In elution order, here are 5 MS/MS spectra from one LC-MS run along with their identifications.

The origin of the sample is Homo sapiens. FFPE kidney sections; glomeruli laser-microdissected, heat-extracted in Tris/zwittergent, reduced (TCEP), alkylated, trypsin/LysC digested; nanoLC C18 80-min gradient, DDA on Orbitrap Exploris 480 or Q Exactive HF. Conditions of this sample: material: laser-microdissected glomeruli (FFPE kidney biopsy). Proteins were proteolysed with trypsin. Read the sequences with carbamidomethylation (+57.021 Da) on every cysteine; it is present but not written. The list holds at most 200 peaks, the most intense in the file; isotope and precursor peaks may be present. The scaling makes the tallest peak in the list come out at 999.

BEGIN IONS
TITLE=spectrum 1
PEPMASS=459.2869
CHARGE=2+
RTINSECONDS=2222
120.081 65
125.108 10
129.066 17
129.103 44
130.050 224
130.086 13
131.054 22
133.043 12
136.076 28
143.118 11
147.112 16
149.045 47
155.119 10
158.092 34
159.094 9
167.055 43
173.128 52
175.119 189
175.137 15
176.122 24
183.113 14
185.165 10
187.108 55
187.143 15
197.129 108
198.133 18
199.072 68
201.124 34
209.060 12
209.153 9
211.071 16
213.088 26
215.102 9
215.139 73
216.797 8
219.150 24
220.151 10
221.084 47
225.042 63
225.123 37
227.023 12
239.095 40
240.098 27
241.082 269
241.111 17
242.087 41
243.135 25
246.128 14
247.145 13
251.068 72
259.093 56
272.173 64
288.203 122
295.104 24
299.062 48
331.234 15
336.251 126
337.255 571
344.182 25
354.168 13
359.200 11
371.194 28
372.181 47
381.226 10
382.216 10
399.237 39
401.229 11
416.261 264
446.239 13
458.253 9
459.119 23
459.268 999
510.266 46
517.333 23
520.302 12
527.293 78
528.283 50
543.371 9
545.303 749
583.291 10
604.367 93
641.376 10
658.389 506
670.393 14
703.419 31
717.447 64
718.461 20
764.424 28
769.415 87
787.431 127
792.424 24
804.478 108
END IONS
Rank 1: LSSIEKIK
Posterior probability: 90%
Other candidates: LSISEKIK (prob. 5%)
Two adjacent residues could be the other way round.
Bond coverage: 4 of 7; Order not shown by the fragments: S3-I4, E5-I7
Peak labels, assuming the first:
| m/z | ion |
|---|---|
| 129.103 | y_1-H2O |
| 130.086 | y_1-NH3 |
| 147.112 | y_1 |
| 173.128 | a_2 |
| 183.113 | b_2-H2O |
| 201.124 | b_2 |
| 517.333 | y_4 |
| 717.447 | y_6 |
| 804.478 | y_7 |

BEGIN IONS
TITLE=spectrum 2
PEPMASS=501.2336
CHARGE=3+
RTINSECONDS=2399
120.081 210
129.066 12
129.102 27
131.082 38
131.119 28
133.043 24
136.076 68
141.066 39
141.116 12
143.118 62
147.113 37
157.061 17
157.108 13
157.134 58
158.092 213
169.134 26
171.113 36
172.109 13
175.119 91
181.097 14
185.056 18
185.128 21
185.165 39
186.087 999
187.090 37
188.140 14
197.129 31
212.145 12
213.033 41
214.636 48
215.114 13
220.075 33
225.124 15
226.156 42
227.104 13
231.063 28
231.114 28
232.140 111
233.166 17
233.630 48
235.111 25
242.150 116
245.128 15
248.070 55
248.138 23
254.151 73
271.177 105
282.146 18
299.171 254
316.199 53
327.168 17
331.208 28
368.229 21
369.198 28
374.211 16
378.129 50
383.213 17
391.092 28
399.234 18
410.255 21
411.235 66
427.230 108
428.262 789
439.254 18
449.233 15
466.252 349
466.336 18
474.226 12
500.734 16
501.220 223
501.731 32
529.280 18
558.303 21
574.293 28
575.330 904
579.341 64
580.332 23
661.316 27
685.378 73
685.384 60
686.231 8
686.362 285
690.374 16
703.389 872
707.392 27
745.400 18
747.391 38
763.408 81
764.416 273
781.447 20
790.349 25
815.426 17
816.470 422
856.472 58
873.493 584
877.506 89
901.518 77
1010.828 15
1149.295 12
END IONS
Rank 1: SCDDFLGQLPHGR
Posterior probability: 99%
Other candidates: -
Bond coverage: 9 of 12; Source protein: Complement receptor type 1 (CR1, P17927); Species: Homo sapiens; Order not shown by the fragments: S1-C2, D3-F5
Peak labels:
| m/z | ion |
|---|---|
| 120.081 | imm(F) |
| 133.043 | imm(C(cam)) |
| 157.108 | y_1-H2O |
| 158.092 | y_1-NH3 |
| 175.119 | y_1 |
| 215.114 | y_2-NH3 |
| 220.075 | a_2 |
| 232.140 | y_2 |
| 233.630 | y_4^2 |
| 248.070 | b_2 |
| 369.198 | y_3 |
| 439.254 | y_8^2 |
| 466.252 | y_4 |
| 579.341 | y_5 |
| 690.374 | y_6-NH3 |
| 707.392 | y_6 |
| 747.391 | y_7-NH3 |
| 764.416 | y_7 |
| 877.506 | y_8 |

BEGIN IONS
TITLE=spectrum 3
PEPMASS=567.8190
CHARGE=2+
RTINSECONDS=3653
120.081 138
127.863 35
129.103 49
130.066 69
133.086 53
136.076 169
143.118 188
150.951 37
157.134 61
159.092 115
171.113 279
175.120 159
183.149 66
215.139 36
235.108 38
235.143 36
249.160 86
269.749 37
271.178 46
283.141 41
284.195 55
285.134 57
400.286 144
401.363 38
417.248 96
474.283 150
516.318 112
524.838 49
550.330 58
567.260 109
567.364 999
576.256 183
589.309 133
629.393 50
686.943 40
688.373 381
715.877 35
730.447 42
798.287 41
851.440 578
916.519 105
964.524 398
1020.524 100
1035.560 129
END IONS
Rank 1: VALYVDWIR
Posterior probability: 99%
Other candidates: -
Bond coverage: 7 of 8; Source protein: Myeloblastin (PRTN3, P24158); Protein positions: 236-244; Species: Homo sapiens; Order not shown by the fragments: W7-I8
Peak labels:
| m/z | ion |
|---|---|
| 136.076 | imm(Y) |
| 143.118 | a_2 |
| 159.092 | imm(W) |
| 171.113 | b_2 |
| 175.120 | y_1 |
| 271.178 | y_2-NH3 |
| 284.195 | b_3 |
| 474.283 | y_3 |
| 589.309 | y_4 |
| 688.373 | y_5 |
| 851.440 | y_6 |
| 964.524 | y_7 |
| 1035.560 | y_8 |

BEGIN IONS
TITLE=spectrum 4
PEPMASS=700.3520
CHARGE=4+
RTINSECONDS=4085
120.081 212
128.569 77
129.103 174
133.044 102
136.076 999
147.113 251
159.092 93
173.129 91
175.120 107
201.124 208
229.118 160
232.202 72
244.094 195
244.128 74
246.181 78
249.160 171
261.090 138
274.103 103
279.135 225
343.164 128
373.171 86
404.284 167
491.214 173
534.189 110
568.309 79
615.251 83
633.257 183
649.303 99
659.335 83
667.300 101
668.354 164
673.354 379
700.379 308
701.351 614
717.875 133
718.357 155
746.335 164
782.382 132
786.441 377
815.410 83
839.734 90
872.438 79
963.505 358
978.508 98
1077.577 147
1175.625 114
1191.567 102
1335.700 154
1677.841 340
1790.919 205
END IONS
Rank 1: METGDVIVYINEVCVLGHTHADVVK
Posterior probability: 99%
Other candidates: -
Bond coverage: 12 of 24; Source protein: Membrane-associated guanylate kinase, WW and PDZ domain-containing protein 2 (MAGI2, Q86UL8); Protein positions: 467-491; Species: Homo sapiens; Order not shown by the fragments: M1-E2, T3-D5, V8-Y9, N11-E12, C14-L16, G17-D22
Peak labels:
| m/z | ion |
|---|---|
| 129.103 | y_1-H2O |
| 133.044 | imm(C(cam)) |
| 136.076 | imm(Y) |
| 147.113 | y_1 |
| 173.129 | y_3^2 |
| 201.124 | internal-EV-CO |
| 229.118 | internal-EV |
| 244.094 | internal-NE |
| 246.181 | y_2 |
| 261.090 | b_2 |
| 274.103 | internal-TGD |
| 343.164 | internal-NEV |
| 373.171 | internal-TGDV |
| 534.189 | b_5 |
| 615.251 | b_6-H2O |
| 633.257 | b_6 |
| 659.335 | y_12-H2O^2 |
| 668.354 | y_12^2 |
| 717.875 | y_13^2 |
| 746.335 | b_7 |
| 963.505 | y_9 |
| 1335.700 | y_12 |
| 1677.841 | y_15 |
| 1790.919 | y_16 |

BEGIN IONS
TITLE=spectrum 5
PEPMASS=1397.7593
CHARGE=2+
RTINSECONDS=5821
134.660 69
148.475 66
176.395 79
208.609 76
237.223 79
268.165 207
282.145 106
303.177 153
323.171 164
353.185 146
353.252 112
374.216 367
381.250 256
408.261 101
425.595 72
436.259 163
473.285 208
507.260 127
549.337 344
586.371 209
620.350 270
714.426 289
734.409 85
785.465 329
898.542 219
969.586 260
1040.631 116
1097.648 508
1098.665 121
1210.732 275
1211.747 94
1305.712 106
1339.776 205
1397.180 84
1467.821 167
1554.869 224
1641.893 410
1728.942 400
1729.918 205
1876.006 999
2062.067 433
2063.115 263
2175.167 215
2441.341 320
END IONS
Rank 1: [Acetyl]-AAPAPGLISVFSSSQELGAALAQLVAQR
Posterior probability: 99%
Other candidates: -
Bond coverage: 23 of 27; Source protein: 6-phosphogluconolactonase (PGLS, O95336); Protein positions: 2-29; Species: Homo sapiens; Order not shown by the fragments: A1-A2, P5-G6, S9-V10, Q27-R28
Peak labels:
| m/z | ion |
|---|---|
| 268.165 | internal-PGL |
| 282.145 | b_3 |
| 303.177 | y_2 |
| 323.171 | internal-PAPG |
| 353.185 | b_4 |
| 374.216 | y_3 |
| 381.250 | internal-PGLI |
| 436.259 | internal-PAPGL |
| 473.285 | y_4 |
| 507.260 | b_6 |
| 549.337 | internal-PAPGLI |
| 586.371 | y_5 |
| 620.350 | b_7 |
| 714.426 | y_6 |
| 734.409 | y_14^2 |
| 785.465 | y_7 |
| 898.542 | y_8 |
| 969.586 | y_9 |
| 1040.631 | y_10 |
| 1097.648 | y_11 |
| 1210.732 | y_12 |
| 1305.712 | y_26^2 |
| 1339.776 | y_13 |
| 1467.821 | y_14 |
| 1554.869 | y_15 |
| 1641.893 | y_16 |
| 1728.942 | y_17 |
| 1876.006 | y_18 |
| 2062.067 | y_20 |
| 2063.115 | b_22-H2O |
| 2175.167 | y_21 |